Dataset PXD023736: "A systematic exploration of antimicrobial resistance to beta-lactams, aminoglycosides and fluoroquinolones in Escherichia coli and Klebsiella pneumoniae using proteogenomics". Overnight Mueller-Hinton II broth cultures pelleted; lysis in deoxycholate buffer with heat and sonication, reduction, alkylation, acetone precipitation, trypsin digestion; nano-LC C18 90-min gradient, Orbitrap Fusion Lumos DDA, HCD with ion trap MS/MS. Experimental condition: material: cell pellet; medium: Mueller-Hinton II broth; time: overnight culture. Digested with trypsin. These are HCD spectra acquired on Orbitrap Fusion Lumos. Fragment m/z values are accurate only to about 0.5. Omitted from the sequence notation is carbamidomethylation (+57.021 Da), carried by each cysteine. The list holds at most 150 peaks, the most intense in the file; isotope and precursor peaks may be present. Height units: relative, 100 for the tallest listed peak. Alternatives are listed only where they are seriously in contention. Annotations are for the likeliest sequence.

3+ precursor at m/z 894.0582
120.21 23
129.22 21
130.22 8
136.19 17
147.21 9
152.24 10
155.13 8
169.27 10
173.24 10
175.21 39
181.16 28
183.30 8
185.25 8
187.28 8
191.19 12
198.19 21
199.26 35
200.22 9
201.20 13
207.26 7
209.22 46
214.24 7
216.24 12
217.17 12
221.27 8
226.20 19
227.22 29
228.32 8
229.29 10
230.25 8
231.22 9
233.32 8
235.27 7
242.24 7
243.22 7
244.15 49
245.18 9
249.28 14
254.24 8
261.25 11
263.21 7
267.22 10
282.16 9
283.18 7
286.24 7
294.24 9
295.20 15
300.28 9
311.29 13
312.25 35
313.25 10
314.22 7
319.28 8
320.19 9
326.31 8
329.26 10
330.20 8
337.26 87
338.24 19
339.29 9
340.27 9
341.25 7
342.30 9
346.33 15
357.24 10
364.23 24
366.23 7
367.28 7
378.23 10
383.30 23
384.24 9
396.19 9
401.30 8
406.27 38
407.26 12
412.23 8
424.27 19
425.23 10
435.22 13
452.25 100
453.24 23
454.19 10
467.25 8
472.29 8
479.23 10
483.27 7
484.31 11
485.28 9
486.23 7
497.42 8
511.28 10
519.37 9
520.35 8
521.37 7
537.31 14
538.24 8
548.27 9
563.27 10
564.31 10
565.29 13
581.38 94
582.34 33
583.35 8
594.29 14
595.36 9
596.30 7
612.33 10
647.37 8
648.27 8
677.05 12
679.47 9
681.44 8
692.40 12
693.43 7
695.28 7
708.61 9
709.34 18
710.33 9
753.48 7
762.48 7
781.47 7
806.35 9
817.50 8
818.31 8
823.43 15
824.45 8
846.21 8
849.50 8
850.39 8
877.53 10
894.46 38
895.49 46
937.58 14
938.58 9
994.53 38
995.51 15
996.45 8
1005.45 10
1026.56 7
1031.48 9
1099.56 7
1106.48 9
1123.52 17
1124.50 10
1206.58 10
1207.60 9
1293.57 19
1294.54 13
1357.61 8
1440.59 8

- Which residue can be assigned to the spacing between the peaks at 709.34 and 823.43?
  With a residue mass of 114.04, asparagine (N) matches the gap of 114.09.

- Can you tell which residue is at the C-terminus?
  Arginine, symbol R.

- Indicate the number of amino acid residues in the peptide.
  It has 23 residues.

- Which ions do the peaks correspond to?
  175.21 = y1, 312.25 = y2, 383.30 = y3, 484.31 = y4, 581.38 = y5, 709.34 = y6, 823.43 = y7, 412.23 = y7++, 937.58 = y8, 994.53 = y9, 1123.52 = y10, 1357.61 = y12, 679.47 = y12++, 209.22 = b2, 337.26 = b3, 452.25 = b4, 565.29 = b5, 781.47 = b7, 294.24 = y2-H2O, 295.20 = y2-NH3, 366.23 = y3-NH3, 692.40 = y6-NH3, 191.19 = b2-H2O, 320.19 = b3-NH3, 435.22 = b4-NH3, 548.27 = b5-NH3, 181.16 = a2, 537.31 = a5, 424.27 = a4 or y11+++, 120.21 = F immonium, 453.24 = b4 isotope, 582.34 = y5 isotope, 693.43 = y6-NH3 isotope, 710.33 = y6 isotope, 824.45 = y7 isotope, 938.58 = y8 isotope, 995.51 = y9 isotope, 1124.50 = y10 isotope

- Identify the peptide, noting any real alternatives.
  [-17.0265]-QPQDIDTM[+15.9949]FTFSM[+15.9949]EGNNQPTAHR - 90%

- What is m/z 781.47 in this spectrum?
  m/z 781.47 is identified as b7, representing the first 7 residues (QPQDIDT), charge 1+.

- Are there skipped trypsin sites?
  Missed sites: 0.

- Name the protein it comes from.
  NADH-quinone oxidoreductase subunit G (nuoG, Q8XCX2), residues 726 to 748.

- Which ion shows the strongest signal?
  You are looking at b4 at m/z 452.25, which corresponds to the first 4 residues (QPQD), charge 1+.